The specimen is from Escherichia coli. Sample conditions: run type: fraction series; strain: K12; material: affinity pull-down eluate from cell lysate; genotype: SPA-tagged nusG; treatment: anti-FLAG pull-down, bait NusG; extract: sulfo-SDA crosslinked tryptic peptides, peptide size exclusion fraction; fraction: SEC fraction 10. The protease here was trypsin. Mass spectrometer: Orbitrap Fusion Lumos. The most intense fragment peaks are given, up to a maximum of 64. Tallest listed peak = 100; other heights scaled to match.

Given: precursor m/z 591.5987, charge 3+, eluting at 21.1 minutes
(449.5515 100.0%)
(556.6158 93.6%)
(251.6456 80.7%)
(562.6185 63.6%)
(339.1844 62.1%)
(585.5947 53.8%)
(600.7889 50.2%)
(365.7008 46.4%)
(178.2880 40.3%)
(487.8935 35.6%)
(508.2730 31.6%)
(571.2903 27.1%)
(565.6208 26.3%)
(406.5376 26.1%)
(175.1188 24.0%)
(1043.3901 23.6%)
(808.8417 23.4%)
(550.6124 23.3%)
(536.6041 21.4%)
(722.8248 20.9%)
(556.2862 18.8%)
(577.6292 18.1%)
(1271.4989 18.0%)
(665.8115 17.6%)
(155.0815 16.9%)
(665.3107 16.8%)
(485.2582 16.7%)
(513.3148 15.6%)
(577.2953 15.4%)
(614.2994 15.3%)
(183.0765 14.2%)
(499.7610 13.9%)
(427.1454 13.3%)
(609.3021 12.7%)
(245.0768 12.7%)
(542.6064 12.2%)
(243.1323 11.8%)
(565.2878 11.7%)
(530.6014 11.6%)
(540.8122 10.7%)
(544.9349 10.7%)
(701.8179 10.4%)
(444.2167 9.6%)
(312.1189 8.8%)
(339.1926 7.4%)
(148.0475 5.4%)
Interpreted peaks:
155.0815 a(2)+
175.1188 y(1)+
183.0765 b(2)+
243.1323 y(5)-NH3++
245.0768 int. ED
251.6456 y(5)++
312.1189 b(3)+
365.7008 y(7)++
427.1454 b(4)+
485.2582 y(5)-NH3+
487.8935 y(13)+++
499.7610 y(9)-NH3++
508.2730 y(9)++
585.5947 precursor-H2O+++
600.7889 y(11)-NH3++
609.3021 y(11)++
614.2994 y(6)-NH3+
665.3107 y(12)-NH3++
665.8115 y(12)-NH3++ M+1
722.8248 y(13)-NH3++
1043.3901 b(9)+
1271.4989 b(11)+
Proposed sequence: [-17.0265]-QAEDESDREVEGGRGR [0.99]
PTMs: cyclisation to pyroglutamate on the N-terminus; Monoisotopic mass: 1771.7721 Da; Error: +1.2 ppm; Explained intensity: 46%; Bonds covered: 8 of 15; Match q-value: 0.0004; Protein: Translation initiation factor IF-2 (infB, P0A706); Residues: 238-253; Protein's organism: Escherichia coli; Precursor neutral mass: 1771.774 Da; Order not fixed by the main ion series: Q1-A2, S6-D7, R8-E9, V10-E11, G12-G15